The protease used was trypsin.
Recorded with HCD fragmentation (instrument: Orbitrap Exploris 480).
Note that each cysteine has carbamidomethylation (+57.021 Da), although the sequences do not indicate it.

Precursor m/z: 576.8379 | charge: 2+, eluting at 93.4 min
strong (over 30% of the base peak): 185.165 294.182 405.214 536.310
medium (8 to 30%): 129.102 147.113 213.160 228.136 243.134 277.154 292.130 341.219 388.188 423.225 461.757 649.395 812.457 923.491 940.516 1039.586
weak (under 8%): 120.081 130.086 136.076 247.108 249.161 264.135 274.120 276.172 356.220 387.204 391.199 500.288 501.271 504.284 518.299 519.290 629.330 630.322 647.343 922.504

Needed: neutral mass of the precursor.
Mass (neutral) 1151.661 Da, computed as (m/z − 1.00728) × 2.

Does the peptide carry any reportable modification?
No.

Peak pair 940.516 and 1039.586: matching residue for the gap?
For a gap of 99.070, the match is valine (V), with residue mass 99.068.

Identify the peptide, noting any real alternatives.
IVQYIIEFK
Posterior probability: 99%
Also possible: none

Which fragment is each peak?
immonium F: 120.081
y1-H2O: 129.102
y1-NH3: 130.086
immonium Y: 136.076
y1: 147.113
a2: 185.165
b2: 213.160
int(VQ): 228.136
int(IE): 243.134
int(QY-CO): 264.135
y2-H2O: 276.172
y2-NH3: 277.154
int(QY): 292.130
y2: 294.182
b3: 341.219
int(IIE): 356.220
int(VQY): 391.199
y3-H2O: 405.214
y3: 423.225
y7-H2O 2+: 461.757
b4: 504.284
y4-H2O: 518.299
y4: 536.310
y5: 649.395
y6: 812.457
y7-H2O: 922.504
y7-NH3: 923.491
y7: 940.516
y8: 1039.586

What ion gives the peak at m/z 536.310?
The ion observed at m/z 536.310 is y4. It represents the last 4 residues (IEFK), charge 1+.